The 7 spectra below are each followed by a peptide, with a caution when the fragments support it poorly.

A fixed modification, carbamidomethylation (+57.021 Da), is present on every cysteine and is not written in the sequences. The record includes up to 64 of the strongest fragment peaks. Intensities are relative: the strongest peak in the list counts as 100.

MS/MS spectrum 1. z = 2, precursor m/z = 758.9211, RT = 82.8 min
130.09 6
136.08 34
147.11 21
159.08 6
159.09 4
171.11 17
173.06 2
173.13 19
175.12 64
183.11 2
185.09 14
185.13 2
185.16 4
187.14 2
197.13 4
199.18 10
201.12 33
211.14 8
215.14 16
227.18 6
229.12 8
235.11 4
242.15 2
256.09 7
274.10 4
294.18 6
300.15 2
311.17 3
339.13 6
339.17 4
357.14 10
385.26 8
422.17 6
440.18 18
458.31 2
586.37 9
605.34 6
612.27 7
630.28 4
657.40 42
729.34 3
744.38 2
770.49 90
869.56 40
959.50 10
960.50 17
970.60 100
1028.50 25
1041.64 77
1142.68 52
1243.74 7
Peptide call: DGTTTATVLAQALVR, probability 99%
Peak annotations:
m/z 159.08: int. GT
m/z 173.06: b_2
m/z 173.13: int. TV-28
m/z 175.12: y_1
m/z 183.11: int. TV-18
m/z 185.13: int. LA
m/z 201.12: int. TV
m/z 256.09: b_3-18
m/z 274.10: b_3
m/z 357.14: b_4-18
m/z 458.31: y_4
m/z 586.37: y_5
m/z 630.28: b_7-18
m/z 657.40: y_6
m/z 729.34: b_8-18
m/z 770.49: y_7
m/z 869.56: y_8
m/z 970.60: y_9
m/z 1041.64: y_10
m/z 1142.68: y_11
m/z 1243.74: y_12

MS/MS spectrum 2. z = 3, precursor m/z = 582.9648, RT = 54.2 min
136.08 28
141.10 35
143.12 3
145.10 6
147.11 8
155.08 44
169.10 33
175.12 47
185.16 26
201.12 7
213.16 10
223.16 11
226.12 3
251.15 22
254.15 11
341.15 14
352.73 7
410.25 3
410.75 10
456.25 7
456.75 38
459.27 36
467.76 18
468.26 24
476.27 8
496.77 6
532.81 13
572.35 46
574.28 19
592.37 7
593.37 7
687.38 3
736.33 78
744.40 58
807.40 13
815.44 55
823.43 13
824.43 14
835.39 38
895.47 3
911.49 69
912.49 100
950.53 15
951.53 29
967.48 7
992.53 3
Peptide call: HIGPDTDVPAGDLGVGGR[Methyl], probability 40%
Peak annotations:
m/z 141.10: int. PA-28
m/z 155.08: int. GP
m/z 169.10: int. PA
m/z 223.16: a_2
m/z 226.12: int. PAG
m/z 251.15: b_2
m/z 341.15: int. PAGD
m/z 456.75: y_10(2+)
m/z 459.27: y_5
m/z 572.35: y_6
m/z 687.38: y_7
m/z 736.33: b_7
m/z 744.40: y_8
m/z 807.40: a_8
m/z 815.44: y_9
m/z 835.39: b_8
m/z 912.49: y_10

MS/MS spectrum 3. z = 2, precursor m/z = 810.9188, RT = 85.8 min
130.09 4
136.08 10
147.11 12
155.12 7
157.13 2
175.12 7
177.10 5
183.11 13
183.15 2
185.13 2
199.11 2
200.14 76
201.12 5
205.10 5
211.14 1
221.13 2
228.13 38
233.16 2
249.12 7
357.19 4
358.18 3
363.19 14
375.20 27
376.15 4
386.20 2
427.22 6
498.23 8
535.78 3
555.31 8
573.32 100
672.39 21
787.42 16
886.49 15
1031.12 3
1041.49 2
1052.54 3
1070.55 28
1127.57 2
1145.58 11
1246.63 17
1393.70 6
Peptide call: NLFTGW[Oxidation]VDVPLSEK, probability 75%
Peak annotations:
m/z 130.09: y_1-17
m/z 147.11: y_1
m/z 183.11: int. LS-18
m/z 183.15: int. PL-28
m/z 200.14: a_2
m/z 201.12: int. LS
m/z 211.14: int. PL
m/z 221.13: int. FT-28
m/z 228.13: b_2
m/z 249.12: int. FT
m/z 357.19: b_3-18
m/z 358.18: b_3-17
m/z 363.19: y_3
m/z 375.20: b_3
m/z 427.22: int. PLSE
m/z 535.78: y_9-18(2+)
m/z 555.31: y_5-18
m/z 573.32: y_5
m/z 672.39: y_6
m/z 787.42: y_7
m/z 886.49: y_8
m/z 1070.55: y_9-18
m/z 1246.63: y_11
m/z 1393.70: y_12

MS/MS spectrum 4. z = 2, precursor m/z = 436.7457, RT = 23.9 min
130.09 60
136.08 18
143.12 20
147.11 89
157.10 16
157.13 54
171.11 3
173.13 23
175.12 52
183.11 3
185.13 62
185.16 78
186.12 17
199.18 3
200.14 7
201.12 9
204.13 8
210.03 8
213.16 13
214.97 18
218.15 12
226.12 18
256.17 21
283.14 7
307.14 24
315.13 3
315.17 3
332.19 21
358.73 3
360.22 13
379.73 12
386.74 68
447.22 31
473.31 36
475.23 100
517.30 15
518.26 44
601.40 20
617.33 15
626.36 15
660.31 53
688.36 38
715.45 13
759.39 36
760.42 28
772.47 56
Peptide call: IAAVAN[Deamidated]QGK, probability 95%
Peak annotations:
m/z 130.09: y_1-17
m/z 147.11: y_1
m/z 157.13: a_2
m/z 185.13: b_2
m/z 186.12: y_2-18
m/z 204.13: y_2
m/z 256.17: b_3
m/z 315.13: int. AN[Deamidated]Q
m/z 315.17: y_3-17
m/z 332.19: y_3
m/z 447.22: y_4
m/z 518.26: y_5
m/z 617.33: y_6
m/z 688.36: y_7
m/z 759.39: y_8

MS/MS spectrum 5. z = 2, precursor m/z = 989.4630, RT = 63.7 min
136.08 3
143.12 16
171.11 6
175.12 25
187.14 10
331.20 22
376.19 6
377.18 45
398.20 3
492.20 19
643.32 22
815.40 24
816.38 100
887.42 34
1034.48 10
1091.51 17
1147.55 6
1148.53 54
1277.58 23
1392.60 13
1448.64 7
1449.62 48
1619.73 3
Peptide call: GLSTGLGDEGGFAPNLDSN[Deamidated]R, probability 95%
Peak annotations:
m/z 143.12: a_2
m/z 171.11: b_2
m/z 175.12: y_1
m/z 377.18: y_3
m/z 398.20: b_5-18
m/z 492.20: y_4
m/z 816.38: y_7
m/z 887.42: b_10
m/z 1034.48: y_9
m/z 1091.51: b_12
m/z 1148.53: y_11
m/z 1277.58: y_12
m/z 1392.60: y_13
m/z 1449.62: y_14
m/z 1619.73: y_16

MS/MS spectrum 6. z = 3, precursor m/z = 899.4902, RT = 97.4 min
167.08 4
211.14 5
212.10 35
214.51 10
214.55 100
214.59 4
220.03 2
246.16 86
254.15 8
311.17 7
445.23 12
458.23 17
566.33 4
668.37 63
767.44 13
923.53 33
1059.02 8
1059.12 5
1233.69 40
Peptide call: ATVLAANYPFATIEPNVGVVPLPDAR as its M+1 isotope, probability 60%
Peak annotations:
m/z 211.14: int. PL
m/z 212.10: int. PN
m/z 246.16: y_2
m/z 254.15: b_3-18
m/z 311.17: int. PNV
m/z 458.23: y_4
m/z 566.33: int. PNVGVV
m/z 668.37: y_6
m/z 767.44: y_7
m/z 923.53: y_9
m/z 1233.69: y_12

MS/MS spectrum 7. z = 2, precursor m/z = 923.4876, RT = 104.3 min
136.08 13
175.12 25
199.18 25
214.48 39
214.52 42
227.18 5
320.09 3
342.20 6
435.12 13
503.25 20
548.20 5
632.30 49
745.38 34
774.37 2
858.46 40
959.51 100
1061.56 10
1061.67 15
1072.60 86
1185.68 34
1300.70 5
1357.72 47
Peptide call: ILDM[Oxidation]GDLLTLIEQAQ[Deamidated]R, probability 60% or ILDM[Oxidation]GDLLTLIEQ[Deamidated]AQR, probability 35%
Peak annotations for the leading candidate:
m/z 175.12: y_1
m/z 199.18: a_2
m/z 227.18: b_2
m/z 320.09: int. DM[Oxidation]G
m/z 342.20: b_3
m/z 435.12: int. DM[Oxidation]GD
m/z 503.25: y_4
m/z 632.30: y_5
m/z 745.38: y_6
m/z 774.37: b_7
m/z 858.46: y_7
m/z 959.51: y_8
m/z 1072.60: y_9
m/z 1185.68: y_10
m/z 1300.70: y_11
m/z 1357.72: y_12

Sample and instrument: Proteins were proteolysed with trypsin. Spectrometer: Q Exactive.